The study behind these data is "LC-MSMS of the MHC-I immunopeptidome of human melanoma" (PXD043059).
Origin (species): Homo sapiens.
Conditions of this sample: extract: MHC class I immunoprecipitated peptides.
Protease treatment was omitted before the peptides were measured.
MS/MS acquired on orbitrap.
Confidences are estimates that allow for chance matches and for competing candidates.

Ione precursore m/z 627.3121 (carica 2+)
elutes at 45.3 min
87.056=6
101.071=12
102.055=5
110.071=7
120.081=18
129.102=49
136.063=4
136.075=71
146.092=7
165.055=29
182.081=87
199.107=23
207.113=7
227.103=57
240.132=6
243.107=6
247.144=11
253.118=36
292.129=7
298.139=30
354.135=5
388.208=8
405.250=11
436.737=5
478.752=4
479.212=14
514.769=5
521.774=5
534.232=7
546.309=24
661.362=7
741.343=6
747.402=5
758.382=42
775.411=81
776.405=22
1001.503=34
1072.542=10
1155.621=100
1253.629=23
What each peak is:
y1 182.081
y2 253.118
y4 479.212
b3 405.250
b5 661.362
b6 775.411
b6²⁺ 388.208
b7²⁺ 436.737
b8 1001.503
b9 1072.542
b6-NH3 758.382
PE-CO internal 199.107
PE internal 227.103
QN internal 243.107
YQ internal 292.129
PEA internal 298.139
YQQN internal 534.232
imm(N) 87.056
imm(Q) 101.071
imm(E) 102.055
imm(Y) 136.075
Leading candidate: KIYQQNPEAY, probability 99%
Modifications: none
Molecular formula: C57H84N14O18
Cleavages seen: 6 of 9
Protein: Xylulose kinase (XYLB, O75191)
Position in protein: 178-187
Observed mass: 1252.610 Da